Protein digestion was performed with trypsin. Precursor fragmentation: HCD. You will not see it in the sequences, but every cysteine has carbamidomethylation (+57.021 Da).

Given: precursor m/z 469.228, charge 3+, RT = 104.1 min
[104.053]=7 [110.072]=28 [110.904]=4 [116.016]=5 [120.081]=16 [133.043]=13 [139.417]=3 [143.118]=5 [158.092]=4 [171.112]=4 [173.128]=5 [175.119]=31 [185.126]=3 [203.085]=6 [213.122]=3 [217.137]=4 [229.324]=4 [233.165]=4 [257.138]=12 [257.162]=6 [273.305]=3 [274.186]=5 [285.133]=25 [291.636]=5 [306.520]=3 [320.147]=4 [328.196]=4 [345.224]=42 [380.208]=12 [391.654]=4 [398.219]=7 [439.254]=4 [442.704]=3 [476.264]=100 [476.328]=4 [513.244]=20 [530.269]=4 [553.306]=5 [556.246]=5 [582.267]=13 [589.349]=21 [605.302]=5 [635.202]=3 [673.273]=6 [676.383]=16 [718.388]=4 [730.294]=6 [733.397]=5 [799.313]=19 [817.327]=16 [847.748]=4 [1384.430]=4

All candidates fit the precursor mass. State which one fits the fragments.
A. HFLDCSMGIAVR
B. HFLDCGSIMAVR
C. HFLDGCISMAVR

Answer: B

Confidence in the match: 99%
Interpreted peaks: 175.12 -> y1, 274.19 -> y2, 345.22 -> y3, 476.26 -> y4, 589.35 -> y5, 676.38 -> y6, 733.40 -> y7, 285.13 -> b2, 398.22 -> b3, 513.24 -> b4, 673.27 -> b5, 730.29 -> b6, 817.33 -> b7, 158.09 -> y1-NH3, 257.16 -> y2-NH3, 328.20 -> y3-NH3, 380.21 -> b3-H2O, 799.31 -> b7-H2O, 257.14 -> a2, 143.12 -> AV-CO internal, 171.11 -> AV internal, 203.09 -> MA internal, 104.05 -> Imm-M, 110.07 -> Imm-H, 120.08 -> Imm-F, 133.04 -> Imm-C(cam)